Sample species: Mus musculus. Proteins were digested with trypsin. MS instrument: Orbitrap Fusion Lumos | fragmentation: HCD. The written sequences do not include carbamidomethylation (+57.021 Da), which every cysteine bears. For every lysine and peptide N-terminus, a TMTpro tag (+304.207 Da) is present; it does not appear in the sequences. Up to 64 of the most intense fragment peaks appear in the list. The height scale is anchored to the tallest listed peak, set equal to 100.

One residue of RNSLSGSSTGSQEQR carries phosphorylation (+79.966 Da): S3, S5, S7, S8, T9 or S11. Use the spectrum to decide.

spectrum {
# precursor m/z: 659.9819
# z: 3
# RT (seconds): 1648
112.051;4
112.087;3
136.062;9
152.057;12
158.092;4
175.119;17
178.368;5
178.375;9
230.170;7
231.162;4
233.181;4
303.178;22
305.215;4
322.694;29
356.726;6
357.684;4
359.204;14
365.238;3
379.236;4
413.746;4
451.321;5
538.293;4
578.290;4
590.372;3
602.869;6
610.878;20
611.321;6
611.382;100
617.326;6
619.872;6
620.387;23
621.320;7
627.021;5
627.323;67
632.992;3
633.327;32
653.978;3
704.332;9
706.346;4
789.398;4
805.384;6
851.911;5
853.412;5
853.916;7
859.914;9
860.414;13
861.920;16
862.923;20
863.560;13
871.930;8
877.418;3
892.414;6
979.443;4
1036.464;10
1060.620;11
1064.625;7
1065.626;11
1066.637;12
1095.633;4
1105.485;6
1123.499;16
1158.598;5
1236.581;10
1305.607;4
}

Fits S3, not S5: y11 at 1123.499 and y12 at 1236.581. y10 at 1036.464, y11 at 1123.499 and y12 at 1236.581 can be explained by S3 but not by S7. The signal assigned to y10 at 1036.464, y11 at 1123.499 and y12 at 1236.581 is compatible with S3 and not with S8. S3 bears the modification, and the peptide is RNS[Phospho]LSGSSTGSQEQR.

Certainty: near certain, 99%
Peaks accounted for:
112.087	Imm-R-NH3
158.092	y1-NH3
175.119	y1
231.162	b1²⁺
303.178	y2
305.215	whole tag
322.694	b3-H3PO4²⁺
379.236	b4-H3PO4²⁺
538.293	b8-H3PO4²⁺
617.326	b10-H3PO4²⁺
627.323	precursor-H3PO4³⁺
653.978	precursor-H2O³⁺
704.332	y6
789.398	b13-H3PO4²⁺
805.384	y7
892.414	y8
979.443	y9
1036.464	y10
1105.485	y11-H2O
1123.499	y11
1236.581	y12
1305.607	y13-H3PO4